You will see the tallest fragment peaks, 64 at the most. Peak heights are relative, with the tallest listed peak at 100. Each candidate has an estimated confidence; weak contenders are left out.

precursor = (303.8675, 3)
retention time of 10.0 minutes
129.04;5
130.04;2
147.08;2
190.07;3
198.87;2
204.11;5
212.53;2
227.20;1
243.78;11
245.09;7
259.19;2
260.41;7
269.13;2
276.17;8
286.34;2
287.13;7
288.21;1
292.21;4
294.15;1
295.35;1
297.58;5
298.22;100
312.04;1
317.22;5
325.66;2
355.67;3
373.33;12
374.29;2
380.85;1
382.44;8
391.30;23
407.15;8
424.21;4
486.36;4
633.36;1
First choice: KASHILIK (prob. 0.99)
PTMs: none
Formula: C42H76N12O10
Monoisotopic mass: 908.5807 Da
Share of listed intensity explained: 75%
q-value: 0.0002
Source protein: Foldase protein PrsA (prsA, A6QI23)
Location: 143-150
Residues whose order the peaks leave open: none
Fragment ions: y1-H2O = 129.04; y1 = 147.08; y4^2 = 243.78; b3 = 287.13; precursor-H2O^3 = 298.22; y6^2 = 355.67; y3 = 373.33; y3+i = 374.29; b7^2 or y7-H2O^2 = 382.44; y7^2 = 391.30; b4-NH3 = 407.15; b4 = 424.21; y4 = 486.36

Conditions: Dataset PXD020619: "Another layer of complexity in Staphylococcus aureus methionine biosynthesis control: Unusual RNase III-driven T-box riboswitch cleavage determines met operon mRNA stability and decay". Organism of origin: Staphylococcus aureus subsp. aureus str. Newman. Sample details: strain: Newman; material: cells; medium: chemically defined medium without methionine; treatment: methionine addition after methionine deprivation; dose: 10 mM methionine; time: 60 min after methionine addition; method: Orbitrap Elite, label-free. Cleavage enzyme: trypsin. Note that fragmentation was by CID. Expect fragment mass errors of up to 0.5 m/z.